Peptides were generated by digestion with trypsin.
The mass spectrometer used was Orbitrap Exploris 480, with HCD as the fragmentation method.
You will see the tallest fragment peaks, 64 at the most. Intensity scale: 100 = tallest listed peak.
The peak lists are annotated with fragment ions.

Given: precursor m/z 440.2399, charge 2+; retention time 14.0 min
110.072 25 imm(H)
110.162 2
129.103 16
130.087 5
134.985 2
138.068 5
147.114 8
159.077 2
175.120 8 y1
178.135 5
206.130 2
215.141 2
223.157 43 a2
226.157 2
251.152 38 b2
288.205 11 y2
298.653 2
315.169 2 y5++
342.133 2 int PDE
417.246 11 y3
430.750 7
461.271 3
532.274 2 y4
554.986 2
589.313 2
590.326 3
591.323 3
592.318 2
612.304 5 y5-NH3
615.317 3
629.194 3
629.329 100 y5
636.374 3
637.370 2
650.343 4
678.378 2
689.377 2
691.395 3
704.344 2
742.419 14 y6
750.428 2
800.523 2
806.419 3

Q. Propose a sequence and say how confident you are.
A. HLPDEIR [high]

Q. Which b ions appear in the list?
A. b2.

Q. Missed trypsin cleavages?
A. None were missed.

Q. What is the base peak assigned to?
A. Assignment for m/z 629.329: y5, i.e. the last 5 residues (PDEIR), charge 1+.